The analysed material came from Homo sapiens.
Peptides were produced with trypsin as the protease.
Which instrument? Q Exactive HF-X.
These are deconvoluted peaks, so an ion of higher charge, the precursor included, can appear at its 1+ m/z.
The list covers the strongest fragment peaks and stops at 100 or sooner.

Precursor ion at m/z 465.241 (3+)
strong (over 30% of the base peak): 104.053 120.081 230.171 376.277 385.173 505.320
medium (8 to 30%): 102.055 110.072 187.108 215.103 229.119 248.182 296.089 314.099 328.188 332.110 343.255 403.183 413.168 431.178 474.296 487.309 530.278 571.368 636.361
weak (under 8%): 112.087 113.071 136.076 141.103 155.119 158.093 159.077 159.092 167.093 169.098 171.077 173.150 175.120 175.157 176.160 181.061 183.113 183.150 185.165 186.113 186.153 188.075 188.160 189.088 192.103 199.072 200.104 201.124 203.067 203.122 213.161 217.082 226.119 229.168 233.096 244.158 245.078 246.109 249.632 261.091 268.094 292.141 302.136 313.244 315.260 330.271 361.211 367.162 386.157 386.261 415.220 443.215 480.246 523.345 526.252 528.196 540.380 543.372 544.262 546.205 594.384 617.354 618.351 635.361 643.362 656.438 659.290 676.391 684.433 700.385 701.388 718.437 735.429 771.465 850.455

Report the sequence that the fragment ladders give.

Precursor m/z 465.241 at 3+ works out to 1392.701 Da neutral mass.

y ladder (C-terminus first), start = water + proton (19.018):
y1 376.277: +357.259 = K(+229.16)
y2 505.320: +129.043 = E
y3 636.361: +131.041 = M
y4 735.429: +99.068 = V
y5 850.455: +115.026 = D
Last y -> MH+ (whole peptide): 543.25 = a gap, not read here

In the b series, reading runs from the N-terminus and begins at a proton (1.007):
b2 217.082: +216.075 = possibly D + T, or E + S (order not shown)
b3 332.110: +115.028 = D
b4 431.178: +99.068 = V
b5 544.262: +113.084 = L/I
b6 659.290: +115.028 = D

These steps get as far as <gap 216.075>DVLDVMEK[TMT6plex], leaving the gaps open. Any L could be I.

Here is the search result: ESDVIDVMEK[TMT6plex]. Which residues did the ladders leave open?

- ES: calculated 216.075, observed 216.075
The peptide's calculated mass is 1392.701 Da.

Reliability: near certain, 99%
Matched peaks: y1 +K[TMT6plex] = 376.277; y2 +E = 505.320; y3 +M = 636.361; y4 +V = 735.429; y5 +D = 850.455; b2 +ES = 217.082; b3 +D = 332.110; b4 +V = 431.178; b5 +I = 544.262; b6 +D = 659.290; y2-H2O = 487.309; y2-H2O^2 = 244.158; y3-H2O = 618.351; b2-H2O = 199.072; b3-H2O = 314.099; b4-H2O = 413.168; b5-H2O = 526.252; a1 = 102.055; a2 = 189.088; a4 = 403.183; internal VI-CO = 185.165; internal DV-CO = 187.108; internal ID-CO = 201.124; internal SD = 203.067; internal VI = 213.161; internal DV = 215.103; internal ID = 229.119; internal ME-CO = 233.096; internal ME = 261.091; internal SDV = 302.136; internal DVI = 328.188; internal SDVI = 415.220; internal DVID = 443.215; Imm-M = 104.053; intact tag = 230.171